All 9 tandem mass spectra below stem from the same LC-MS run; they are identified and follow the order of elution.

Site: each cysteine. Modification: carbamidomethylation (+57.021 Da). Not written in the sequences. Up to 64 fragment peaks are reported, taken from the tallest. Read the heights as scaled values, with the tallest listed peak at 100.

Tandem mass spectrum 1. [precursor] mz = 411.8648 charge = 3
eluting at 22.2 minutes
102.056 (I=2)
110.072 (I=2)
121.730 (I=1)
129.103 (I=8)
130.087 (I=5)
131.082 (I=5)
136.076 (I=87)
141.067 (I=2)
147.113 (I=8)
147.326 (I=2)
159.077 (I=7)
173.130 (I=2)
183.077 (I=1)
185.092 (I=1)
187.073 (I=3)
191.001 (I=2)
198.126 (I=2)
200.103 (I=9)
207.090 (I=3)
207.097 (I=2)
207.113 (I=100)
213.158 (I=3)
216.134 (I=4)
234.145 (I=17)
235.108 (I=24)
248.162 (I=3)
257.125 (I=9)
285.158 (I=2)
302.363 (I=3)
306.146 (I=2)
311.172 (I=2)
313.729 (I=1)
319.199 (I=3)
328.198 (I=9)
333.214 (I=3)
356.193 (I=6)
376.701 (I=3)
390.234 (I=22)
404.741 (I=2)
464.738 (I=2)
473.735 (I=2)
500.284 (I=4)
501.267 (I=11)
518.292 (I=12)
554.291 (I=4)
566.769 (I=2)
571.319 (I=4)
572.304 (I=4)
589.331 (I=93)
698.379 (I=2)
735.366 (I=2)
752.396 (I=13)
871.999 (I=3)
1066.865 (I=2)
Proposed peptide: TGETM[Oxidation]EHIATK
Confidence: 0.90
Other possibilities: n/a
Mods: oxidation on M5; Backbone bonds with an ion: 7 of 10; Protein: Mitochondrial import inner membrane translocase subunit TIM44 (TIM44, Q01852); Observed mass: 1232.573 Da
Identified fragments: 102.056: immonium E, 110.072: immonium H, 129.103: y1-H2O, 130.087: y1-NH3, 131.082: a2, 141.067: b2-H2O, 147.113: y1, 159.077: b2, 248.162: y2, 319.199: y3, 464.738: y8-H2O^2, 473.735: y8^2, 566.769: y10^2, 698.379: y6

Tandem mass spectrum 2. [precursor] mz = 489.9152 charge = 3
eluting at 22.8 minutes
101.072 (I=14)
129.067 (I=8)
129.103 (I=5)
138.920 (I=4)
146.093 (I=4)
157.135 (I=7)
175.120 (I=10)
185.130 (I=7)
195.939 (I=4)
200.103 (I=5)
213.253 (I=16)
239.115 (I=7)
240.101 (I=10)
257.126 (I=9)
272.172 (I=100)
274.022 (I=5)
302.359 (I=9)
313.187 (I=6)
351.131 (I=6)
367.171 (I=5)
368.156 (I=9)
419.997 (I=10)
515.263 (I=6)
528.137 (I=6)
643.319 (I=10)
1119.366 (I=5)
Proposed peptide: LAQQQQQQQDPR
Confidence: 0.99
Other possibilities: n/a
Mods: none; Backbone bonds with an ion: 6 of 11; Protein: Phosphatidylinositol 4,5-bisphosphate-binding protein SLM1 (SLM1, P40485); Observed mass: 1466.724 Da
Identified fragments: 101.072: immonium Q, 157.135: a2, 175.120: y1, 185.130: b2, 200.103: int(AQ), 257.126: int(QQ), 272.172: y2, 313.187: b3, 515.263: y4, 643.319: y5

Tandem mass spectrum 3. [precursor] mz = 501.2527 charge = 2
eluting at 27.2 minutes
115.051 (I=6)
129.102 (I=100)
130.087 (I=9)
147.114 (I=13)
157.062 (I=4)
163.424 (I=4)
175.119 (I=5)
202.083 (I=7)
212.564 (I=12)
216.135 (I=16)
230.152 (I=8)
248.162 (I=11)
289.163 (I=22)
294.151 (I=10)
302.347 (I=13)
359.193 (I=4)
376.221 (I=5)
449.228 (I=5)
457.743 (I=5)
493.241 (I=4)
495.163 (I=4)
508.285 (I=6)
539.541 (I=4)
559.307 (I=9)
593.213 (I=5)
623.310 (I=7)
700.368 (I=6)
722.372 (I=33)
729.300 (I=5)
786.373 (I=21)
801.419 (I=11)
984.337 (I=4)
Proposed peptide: SKYDTIM[Oxidation]K
Confidence: 0.99
Other possibilities: n/a
Mods: oxidation on M7; Backbone bonds with an ion: 6 of 7; Protein: Large ribosomal subunit protein mL50 (MRPL13, Q02204); Observed mass: 1000.491 Da
Identified fragments: 129.102: y1-H2O, 130.087: y1-NH3, 147.114: y1, 216.135: b2, 230.152: y2-CH4SO, 294.151: y2, 449.228: y7-NH3^2, 457.743: y7^2, 508.285: y4, 623.310: y5, 722.372: y6-CH4SO, 786.373: y6

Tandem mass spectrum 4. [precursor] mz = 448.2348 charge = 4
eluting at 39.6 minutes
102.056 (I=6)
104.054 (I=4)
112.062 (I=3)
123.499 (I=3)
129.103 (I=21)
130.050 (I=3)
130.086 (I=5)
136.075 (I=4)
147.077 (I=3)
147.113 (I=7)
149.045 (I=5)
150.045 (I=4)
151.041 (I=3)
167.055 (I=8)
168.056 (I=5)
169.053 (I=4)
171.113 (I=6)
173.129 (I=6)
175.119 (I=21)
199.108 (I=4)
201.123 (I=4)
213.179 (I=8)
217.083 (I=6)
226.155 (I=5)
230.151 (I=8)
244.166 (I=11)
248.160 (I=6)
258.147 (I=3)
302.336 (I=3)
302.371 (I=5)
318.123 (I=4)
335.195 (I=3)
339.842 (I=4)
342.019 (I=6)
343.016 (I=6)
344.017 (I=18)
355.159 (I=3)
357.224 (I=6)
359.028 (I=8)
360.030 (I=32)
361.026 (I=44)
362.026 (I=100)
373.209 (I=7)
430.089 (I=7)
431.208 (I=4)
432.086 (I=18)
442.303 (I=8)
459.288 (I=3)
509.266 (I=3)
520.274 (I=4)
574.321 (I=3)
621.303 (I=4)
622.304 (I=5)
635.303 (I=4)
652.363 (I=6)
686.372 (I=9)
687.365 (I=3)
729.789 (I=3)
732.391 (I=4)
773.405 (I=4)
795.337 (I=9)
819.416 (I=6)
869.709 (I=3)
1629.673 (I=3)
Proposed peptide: KLSIEDSPTSSADSKPK
Confidence: 0.90
Other possibilities: n/a
Mods: none; Backbone bonds with an ion: 9 of 16; Protein: Lon protease homolog, mitochondrial (PIM1, P36775); Observed mass: 1788.910 Da
Identified fragments: 102.056: immonium E, 129.103: y1-H2O, 130.086: y1-NH3, 147.113: y1, 226.155: y2-H2O, 230.151: y4^2, 244.166: y2, 339.842: y10^3, 442.303: b4, 459.288: y4, 509.266: y10^2, 574.321: y5, 686.372: b6, 732.391: y7, 773.405: b7, 819.416: y8

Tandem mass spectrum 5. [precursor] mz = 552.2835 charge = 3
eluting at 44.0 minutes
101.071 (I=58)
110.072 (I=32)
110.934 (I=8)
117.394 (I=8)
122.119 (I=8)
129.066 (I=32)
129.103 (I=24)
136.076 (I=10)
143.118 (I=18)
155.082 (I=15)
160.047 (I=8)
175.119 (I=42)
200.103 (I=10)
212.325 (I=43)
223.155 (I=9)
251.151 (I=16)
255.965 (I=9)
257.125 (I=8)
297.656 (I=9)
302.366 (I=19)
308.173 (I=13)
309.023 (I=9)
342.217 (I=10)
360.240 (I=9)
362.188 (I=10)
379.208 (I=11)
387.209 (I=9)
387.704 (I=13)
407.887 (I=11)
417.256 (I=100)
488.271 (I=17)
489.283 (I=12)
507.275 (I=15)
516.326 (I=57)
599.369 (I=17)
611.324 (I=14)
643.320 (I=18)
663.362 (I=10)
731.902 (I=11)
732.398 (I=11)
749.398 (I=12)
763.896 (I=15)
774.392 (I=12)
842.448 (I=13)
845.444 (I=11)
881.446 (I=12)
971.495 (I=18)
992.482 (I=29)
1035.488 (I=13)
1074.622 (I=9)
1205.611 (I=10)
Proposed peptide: GAAGIHLEDQM[Oxidation]VGGKR
Confidence: 0.99
Other possibilities: n/a
Mods: oxidation on M11; Backbone bonds with an ion: 12 of 15; Protein: Mitochondrial 2-methylisocitrate lyase ICL2 (ICL2, Q12031); Observed mass: 1653.829 Da
Identified fragments: 101.071: a2, 110.072: immonium H, 129.066: b2, 175.119: y1, 200.103: b3, 223.155: int(IH-CO), 251.151: int(IH), 257.125: b4, 308.173: int(GIH), 342.217: int(VGGK), 360.240: y3, 379.208: int(AGIH), 387.704: y7-NH3^2, 417.256: y4, 507.275: b6, 516.326: y5, 611.324: y11-CH4SO^2, 643.320: y11^2, 663.362: y6, 749.398: b8, 763.896: y14^2, 774.392: y7-NH3, 842.448: y8-CH4SO, 971.495: y9-CH4SO, 992.482: b10, 1035.488: y9

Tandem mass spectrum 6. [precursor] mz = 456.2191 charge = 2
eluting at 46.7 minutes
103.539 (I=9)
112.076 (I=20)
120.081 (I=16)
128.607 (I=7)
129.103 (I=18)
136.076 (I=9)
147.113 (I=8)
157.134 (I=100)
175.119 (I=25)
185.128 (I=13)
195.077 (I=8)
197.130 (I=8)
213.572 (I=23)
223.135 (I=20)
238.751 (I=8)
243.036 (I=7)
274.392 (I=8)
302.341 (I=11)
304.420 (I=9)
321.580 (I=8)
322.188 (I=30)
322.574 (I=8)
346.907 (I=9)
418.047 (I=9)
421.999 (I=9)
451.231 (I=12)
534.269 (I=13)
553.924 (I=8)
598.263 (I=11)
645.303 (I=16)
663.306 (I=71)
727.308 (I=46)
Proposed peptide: AIEM[Oxidation]EFR
Confidence: 0.99
Other possibilities: n/a
Mods: oxidation on M4; Backbone bonds with an ion: 5 of 6; Protein: DNA-directed RNA polymerase, mitochondrial (RPO41, P13433); Observed mass: 910.424 Da
Identified fragments: 120.081: immonium F, 157.134: a2, 175.119: y1, 185.128: b2, 322.188: y2, 451.231: y3, 534.269: y4-CH4SO, 598.263: y4, 663.306: y5-CH4SO, 727.308: y5

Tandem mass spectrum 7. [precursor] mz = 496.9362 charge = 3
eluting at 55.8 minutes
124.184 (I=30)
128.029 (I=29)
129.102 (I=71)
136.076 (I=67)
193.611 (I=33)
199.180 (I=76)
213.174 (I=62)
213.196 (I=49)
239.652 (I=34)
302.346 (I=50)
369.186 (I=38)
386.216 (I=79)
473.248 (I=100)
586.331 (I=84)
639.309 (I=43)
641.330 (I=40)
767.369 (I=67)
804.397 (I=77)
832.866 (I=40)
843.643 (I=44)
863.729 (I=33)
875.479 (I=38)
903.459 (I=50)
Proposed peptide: ALRDQGYVLSPGGR
Confidence: 0.90
Other possibilities: n/a
Mods: none; Backbone bonds with an ion: 5 of 13; Protein: tRNA-splicing endonuclease subunit SEN34 (SEN34, P39707); Observed mass: 1487.787 Da
Identified fragments: 136.076: immonium Y, 193.611: y4^2, 369.186: y4-NH3, 386.216: y4, 473.248: y5, 586.331: y6, 641.330: b6, 804.397: b7, 875.479: a8, 903.459: b8

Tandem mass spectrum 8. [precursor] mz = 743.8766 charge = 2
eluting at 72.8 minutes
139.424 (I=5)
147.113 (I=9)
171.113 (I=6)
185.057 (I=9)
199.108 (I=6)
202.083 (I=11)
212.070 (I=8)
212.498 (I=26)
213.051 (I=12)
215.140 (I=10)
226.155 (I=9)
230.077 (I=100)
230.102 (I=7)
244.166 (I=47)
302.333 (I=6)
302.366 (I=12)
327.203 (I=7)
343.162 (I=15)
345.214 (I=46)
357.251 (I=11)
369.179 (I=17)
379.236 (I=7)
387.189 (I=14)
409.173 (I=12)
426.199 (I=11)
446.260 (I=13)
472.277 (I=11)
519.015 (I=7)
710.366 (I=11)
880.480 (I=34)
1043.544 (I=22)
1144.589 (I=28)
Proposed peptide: DNITYGLTYTPTK
Confidence: 0.99
Other possibilities: n/a
Mods: none; Backbone bonds with an ion: 8 of 12; Protein: ATP-dependent permease MDL2, mitochondrial (MDL2, P33311); Observed mass: 1485.739 Da
Identified fragments: 147.113: y1, 171.113: int(GL), 199.108: int(TP), 202.083: a2, 212.070: b2-H2O, 213.051: b2-NH3, 215.140: int(IT), 230.077: b2, 327.203: y3-H2O, 343.162: b3, 345.214: y3, 426.199: b4-H2O, 446.260: y4, 710.366: y6, 880.480: y8, 1043.544: y9, 1144.589: y10

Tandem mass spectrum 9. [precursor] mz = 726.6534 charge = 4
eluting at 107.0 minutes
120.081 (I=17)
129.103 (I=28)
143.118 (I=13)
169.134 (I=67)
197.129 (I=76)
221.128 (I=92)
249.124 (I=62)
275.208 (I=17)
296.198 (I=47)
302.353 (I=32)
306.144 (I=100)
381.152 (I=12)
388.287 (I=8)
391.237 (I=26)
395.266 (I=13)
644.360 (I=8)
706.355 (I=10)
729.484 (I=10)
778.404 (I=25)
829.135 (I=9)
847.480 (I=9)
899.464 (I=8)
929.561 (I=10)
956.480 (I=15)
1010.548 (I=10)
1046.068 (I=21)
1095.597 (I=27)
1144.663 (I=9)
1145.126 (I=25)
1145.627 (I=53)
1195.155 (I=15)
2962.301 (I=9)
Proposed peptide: TFGIPVVVAINRFETDSQAEIEVIKK
Confidence: 0.90
Other possibilities: n/a
Mods: none; Backbone bonds with an ion: 12 of 25; Protein: C-1-tetrahydrofolate synthase, mitochondrial (MIS1, P09440); Observed mass: 2902.584 Da
Identified fragments: 120.081: immonium F, 129.103: y1-H2O, 169.134: int(PV-CO), 197.129: int(PV), 221.128: a2, 249.124: b2, 275.208: y2, 296.198: int(PVV), 306.144: b3, 388.287: y3, 395.266: int(PVVV), 729.484: y6, 829.135: y22^3, 929.561: y8, 1010.548: y17^2, 1046.068: y18^2, 1095.597: y19^2, 1144.663: y10, 1145.126: y20^2, 1145.627: y20^2 M+1

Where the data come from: Derived from Saccharomyces cerevisiae. Complexome profiling of yeast mitochondria: digitonin-solubilised mitochondrial protein assemblies were separated by blue native gel electrophoresis, the gel lane was cryo-sliced into 0.3 mm slices and each slice was analysed by quantitative LC-MS to build abundance-mass profiles for the mitochondrial proteome. The profiles were used to find assemblies and quality-control factors at the protein import gate. Mitochondria (1 mg) isolated by differential centrifugation, solubilised in 1% digitonin, separated by blue native gradient PAGE, cryo-sliced (300 µm); slices digested and analysed by LC-MS/MS on an Orbitrap Exploris 480. Sample details: material: isolated mitochondria; extract: digitonin-solubilised protein complexes, blue native gel slice; fraction: gel slice 113. Digestion of the proteins employed trypsin. Mass spectrometer used: Orbitrap Exploris 480.